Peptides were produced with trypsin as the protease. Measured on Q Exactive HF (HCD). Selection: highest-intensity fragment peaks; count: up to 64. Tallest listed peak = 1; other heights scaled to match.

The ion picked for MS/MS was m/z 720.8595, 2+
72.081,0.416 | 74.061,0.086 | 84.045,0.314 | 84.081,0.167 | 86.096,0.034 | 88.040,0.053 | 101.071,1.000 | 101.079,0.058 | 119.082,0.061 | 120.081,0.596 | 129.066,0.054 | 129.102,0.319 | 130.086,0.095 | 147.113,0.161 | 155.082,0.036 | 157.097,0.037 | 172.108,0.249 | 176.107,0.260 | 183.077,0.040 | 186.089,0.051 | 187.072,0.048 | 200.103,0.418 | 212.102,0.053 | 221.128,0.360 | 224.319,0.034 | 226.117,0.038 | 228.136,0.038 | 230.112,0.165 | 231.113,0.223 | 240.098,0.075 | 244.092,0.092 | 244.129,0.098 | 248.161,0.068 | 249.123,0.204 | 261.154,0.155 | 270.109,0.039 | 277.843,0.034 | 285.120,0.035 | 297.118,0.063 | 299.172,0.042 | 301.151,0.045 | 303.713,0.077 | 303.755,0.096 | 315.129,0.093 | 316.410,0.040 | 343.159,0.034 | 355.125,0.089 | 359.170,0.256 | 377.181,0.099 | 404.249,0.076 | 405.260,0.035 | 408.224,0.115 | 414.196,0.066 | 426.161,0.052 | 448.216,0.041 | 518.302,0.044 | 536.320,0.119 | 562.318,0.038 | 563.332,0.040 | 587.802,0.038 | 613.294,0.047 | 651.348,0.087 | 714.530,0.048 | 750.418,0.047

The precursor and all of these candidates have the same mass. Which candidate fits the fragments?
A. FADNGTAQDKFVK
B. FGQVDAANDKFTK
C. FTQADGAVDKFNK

Candidate C. How many b and y ions match? 1 for A, 2 for B and 9 for C.

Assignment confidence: 0.99
Fragment ions:
mz,ion
101.07,immonium Q
120.08,immonium F
72.08,immonium V
221.13,a2
129.10,y1-H2O
84.05,immonium Q-NH3
359.17,b3-H2O
231.11,b2-H2O
249.12,b2
84.08,immonium K-NH3
147.11,y1
261.15,y2
536.32,y4
408.22,y3
377.18,b3
244.13,y2-NH3
130.09,y1-NH3
315.13,internal QAD
244.09,internal ADG
651.35,y5
74.06,immonium T
88.04,immonium D
750.42,y6
301.15,internal TQA
448.22,b4
587.80,y11-H2O^2
228.14,internal GAV
343.16,internal DGAV